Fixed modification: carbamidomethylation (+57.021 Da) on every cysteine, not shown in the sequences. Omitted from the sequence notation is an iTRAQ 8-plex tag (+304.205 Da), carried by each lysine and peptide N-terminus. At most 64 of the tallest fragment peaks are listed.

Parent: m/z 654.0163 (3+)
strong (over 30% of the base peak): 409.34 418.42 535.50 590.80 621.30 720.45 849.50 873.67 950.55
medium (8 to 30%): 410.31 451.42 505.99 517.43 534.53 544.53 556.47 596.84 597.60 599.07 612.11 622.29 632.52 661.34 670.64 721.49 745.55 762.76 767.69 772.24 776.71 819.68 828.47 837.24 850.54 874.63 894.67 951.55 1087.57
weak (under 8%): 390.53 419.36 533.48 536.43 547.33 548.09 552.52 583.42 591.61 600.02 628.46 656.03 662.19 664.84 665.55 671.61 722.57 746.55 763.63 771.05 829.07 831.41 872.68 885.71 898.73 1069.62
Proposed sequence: IVDLQHTEVPDAYR
Est. probability: 99%
Calculated mass: 1959.0368 Da
Error: -5.0 ppm
Intensity explained: 71%
Backbone bonds with an ion: 10 of 13
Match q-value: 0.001
Source protein: Protein NATD1 (Natd1, A0ABK0M3T4)
Protein positions: 49-62
Stretches of unproven order: P10-D11, A12-R14
Marked peaks: 409.34 y(3); 410.31 y(3) M+1; 418.42 b(1); 419.36 b(1) M+1; 505.99 b(6)++; 517.43 b(2); 535.50 y(9)-H2O++; 544.53 y(9)++; 556.47 b(7)++; 612.11 b(8)-H2O++; 621.30 y(5); 622.29 y(5) M+1; 632.52 b(3); 664.84 y(11)++; 670.64 b(9)++; 720.45 y(6); 721.49 y(6) M+1; 745.55 b(4); 746.55 b(4) M+1; 767.69 b(11)-H2O++; 772.24 y(13)++; 776.71 b(11)++; 849.50 y(7); 850.54 y(7) M+1; 873.67 b(5); 874.63 b(5) M+1; 950.55 y(8); 951.55 y(8) M+1; 1069.62 y(9)-H2O; 1087.57 y(9)

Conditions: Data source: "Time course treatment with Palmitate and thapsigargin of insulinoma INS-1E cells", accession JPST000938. The sample material stems from Rattus rattus. Protease for the digest: trypsin. MS instrument: LTQ Orbitrap Velos | fragmentation: CID. Fragment m/z values are accurate only to about 0.5.